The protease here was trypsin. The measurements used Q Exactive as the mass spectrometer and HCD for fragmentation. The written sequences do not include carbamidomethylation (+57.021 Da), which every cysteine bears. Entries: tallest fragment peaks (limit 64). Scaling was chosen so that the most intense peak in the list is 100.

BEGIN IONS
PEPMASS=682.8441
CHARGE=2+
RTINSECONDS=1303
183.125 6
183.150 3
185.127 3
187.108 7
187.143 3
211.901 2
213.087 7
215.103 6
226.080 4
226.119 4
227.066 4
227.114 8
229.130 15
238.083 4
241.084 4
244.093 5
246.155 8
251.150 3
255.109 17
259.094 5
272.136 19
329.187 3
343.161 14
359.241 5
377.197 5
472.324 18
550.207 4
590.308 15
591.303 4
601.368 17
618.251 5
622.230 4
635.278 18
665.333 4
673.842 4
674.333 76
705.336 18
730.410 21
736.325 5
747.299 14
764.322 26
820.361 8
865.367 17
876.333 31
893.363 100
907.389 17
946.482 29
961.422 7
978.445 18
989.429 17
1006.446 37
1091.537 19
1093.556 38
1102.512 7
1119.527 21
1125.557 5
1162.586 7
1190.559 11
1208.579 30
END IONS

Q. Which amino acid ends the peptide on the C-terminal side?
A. Arginine, R.

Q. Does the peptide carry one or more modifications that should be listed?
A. None to report.

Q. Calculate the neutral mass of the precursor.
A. 1363.674 Da, calculated as (m/z − 1.00728) × 2.

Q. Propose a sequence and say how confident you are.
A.
#1 RDFSEEEIIAR, firm, 99%

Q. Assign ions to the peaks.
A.
893.363 b7
674.333 prec-NH3^2+
1093.556 y9
1006.446 b8
876.333 b7-NH3
1208.579 y10
946.482 y8
764.322 b6
730.410 y6
1119.527 b9
272.136 b2
1091.537 a9
472.324 y4
635.278 b5
865.367 a7
989.429 b8-NH3
255.109 b2-NH3
601.368 y5
229.130 y2-NH3
747.299 b6-NH3
1190.559 b10
246.155 y2
1102.512 b9-NH3
259.094 int EE
618.251 b5-NH3
736.325 a6
359.241 y3
673.842 prec-H2O^2+
241.084 int EE-H2O
185.127 int IA

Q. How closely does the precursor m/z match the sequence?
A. Theoretical m/z = 682.8439, thus error = +0.3 ppm.